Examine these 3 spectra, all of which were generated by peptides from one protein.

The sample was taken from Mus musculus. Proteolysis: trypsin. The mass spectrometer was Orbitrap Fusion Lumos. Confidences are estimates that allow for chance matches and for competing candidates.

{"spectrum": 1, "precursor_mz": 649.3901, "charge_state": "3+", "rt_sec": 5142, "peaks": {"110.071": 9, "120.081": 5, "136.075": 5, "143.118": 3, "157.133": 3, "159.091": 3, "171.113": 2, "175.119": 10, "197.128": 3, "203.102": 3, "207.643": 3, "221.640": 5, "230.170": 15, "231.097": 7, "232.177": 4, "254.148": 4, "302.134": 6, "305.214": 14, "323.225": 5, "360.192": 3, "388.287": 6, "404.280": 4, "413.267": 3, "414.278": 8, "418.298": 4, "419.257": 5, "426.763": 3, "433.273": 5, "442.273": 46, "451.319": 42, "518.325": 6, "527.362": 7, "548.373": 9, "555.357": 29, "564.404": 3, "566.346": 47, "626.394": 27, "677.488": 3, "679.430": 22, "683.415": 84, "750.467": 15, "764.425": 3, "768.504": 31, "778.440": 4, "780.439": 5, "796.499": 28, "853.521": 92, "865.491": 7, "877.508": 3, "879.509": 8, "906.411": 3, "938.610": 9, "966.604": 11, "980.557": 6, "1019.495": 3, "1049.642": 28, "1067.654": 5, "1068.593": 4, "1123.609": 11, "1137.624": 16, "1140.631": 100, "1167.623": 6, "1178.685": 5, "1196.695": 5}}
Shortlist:
#1 (+304.21)-HLAGLGLTEAIDK(+304.21): 99%
What each peak is:
853.521,b6+
683.415,b4+
566.346,y2+
442.273,b1+
451.319,y1+
768.504,a5+
555.357,b2+
1049.642,b8-H2O+
796.499,b5+
626.394,b3+
679.430,y3+
750.467,y4+
305.214,whole tag
966.604,b7+
938.610,a7+
110.071,H immonium
879.509,y5+
414.278,a1+
527.362,a2+
231.097,internal-TE
302.134,internal-TEA
980.557,y6+
1067.654,b8+
1196.695,b9+
221.640,b1++
1178.685,b9-H2O+
143.118,internal-GL-CO
203.102,internal-TE-CO
171.113,internal-GL

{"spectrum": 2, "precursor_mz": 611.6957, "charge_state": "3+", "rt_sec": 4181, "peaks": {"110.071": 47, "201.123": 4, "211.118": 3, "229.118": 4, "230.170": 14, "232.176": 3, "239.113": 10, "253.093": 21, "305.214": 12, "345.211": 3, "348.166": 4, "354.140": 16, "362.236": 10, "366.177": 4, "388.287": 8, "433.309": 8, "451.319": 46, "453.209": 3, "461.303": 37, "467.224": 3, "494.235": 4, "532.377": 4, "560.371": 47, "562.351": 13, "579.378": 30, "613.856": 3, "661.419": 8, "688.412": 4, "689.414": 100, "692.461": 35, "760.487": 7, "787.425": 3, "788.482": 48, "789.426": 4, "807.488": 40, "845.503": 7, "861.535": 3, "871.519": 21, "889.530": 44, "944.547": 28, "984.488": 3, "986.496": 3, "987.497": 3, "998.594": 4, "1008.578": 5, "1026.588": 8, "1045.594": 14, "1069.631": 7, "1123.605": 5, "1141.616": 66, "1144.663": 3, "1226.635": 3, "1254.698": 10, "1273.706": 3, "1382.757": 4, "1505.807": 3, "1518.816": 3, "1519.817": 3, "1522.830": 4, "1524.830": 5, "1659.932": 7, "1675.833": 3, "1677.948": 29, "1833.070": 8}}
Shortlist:
#1 (+304.21)-GVVEVTHDLQK(+304.21): 99%
What each peak is:
689.414,b4+
1141.616,b8+
788.482,b5+
110.071,H immonium
560.371,b3+
451.319,y1+
889.530,b6+
807.488,y4+
461.303,b2+
692.461,y3+
579.378,y2+
944.547,y5+
871.519,b6-H2O+
253.093,internal-HD
354.140,internal-THD
1045.594,y6+
562.351,y2-NH3+
305.214,whole tag
362.236,b1+
1254.698,b9+
239.113,internal-TH
1833.070,p+
1026.588,b7+
661.419,a4+
433.309,a2+
760.487,a5+
1008.578,b7-H2O+
1123.605,b8-H2O+
1382.757,b10+
201.123,internal-VT
532.377,a3+
229.118,internal-VE
366.177,internal-HDL
494.235,internal-HDLQ
998.594,a7+
453.209,internal-VTHD
1144.663,y7+
1273.706,y8+
211.118,internal-TH-CO
467.224,internal-EVTH
861.535,a6+

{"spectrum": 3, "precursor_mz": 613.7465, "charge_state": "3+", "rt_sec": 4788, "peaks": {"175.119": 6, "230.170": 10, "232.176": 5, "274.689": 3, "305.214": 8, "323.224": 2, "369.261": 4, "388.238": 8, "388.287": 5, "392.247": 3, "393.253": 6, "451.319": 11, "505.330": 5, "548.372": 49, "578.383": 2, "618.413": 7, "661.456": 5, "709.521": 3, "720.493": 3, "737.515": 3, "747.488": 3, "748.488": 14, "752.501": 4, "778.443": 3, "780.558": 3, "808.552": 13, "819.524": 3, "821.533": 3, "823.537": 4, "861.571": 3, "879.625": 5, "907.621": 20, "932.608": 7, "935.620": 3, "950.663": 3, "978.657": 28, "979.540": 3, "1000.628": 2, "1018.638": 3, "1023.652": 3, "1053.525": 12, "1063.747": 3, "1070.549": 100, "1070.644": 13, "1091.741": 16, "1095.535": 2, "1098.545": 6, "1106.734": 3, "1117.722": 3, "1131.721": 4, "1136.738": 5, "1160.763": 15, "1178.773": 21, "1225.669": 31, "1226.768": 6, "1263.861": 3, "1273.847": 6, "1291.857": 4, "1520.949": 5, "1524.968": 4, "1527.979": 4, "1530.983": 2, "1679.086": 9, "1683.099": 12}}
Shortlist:
#1 (+304.21)-K(+304.21)AVAISLPK(+304.21): 99%
What each peak is:
548.372,y2+
978.657,b4+
1178.773,b6+
907.621,b3+
1091.741,b5+
1160.763,b6-H2O+
748.488,y4+
808.552,b2+
451.319,y1+
305.214,whole tag
932.608,y6+
1273.847,b7-H2O+
879.625,a3+
661.456,y3+
369.261,b1++
1291.857,b7+
780.558,a2+
861.571,y5+
737.515,b1+
1063.747,a5+
274.689,y2++
1263.861,a7+
950.663,a4+
709.521,a1+

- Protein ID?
  Serpin H1 (Serpinh1, P19324).

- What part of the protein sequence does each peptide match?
  KAVAISLPK (299-307), GVVEVTHDLQK (308-318), HLAGLGLTEAIDK (319-331).

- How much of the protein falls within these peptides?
  Out of 417 residues, 33; that is 8%.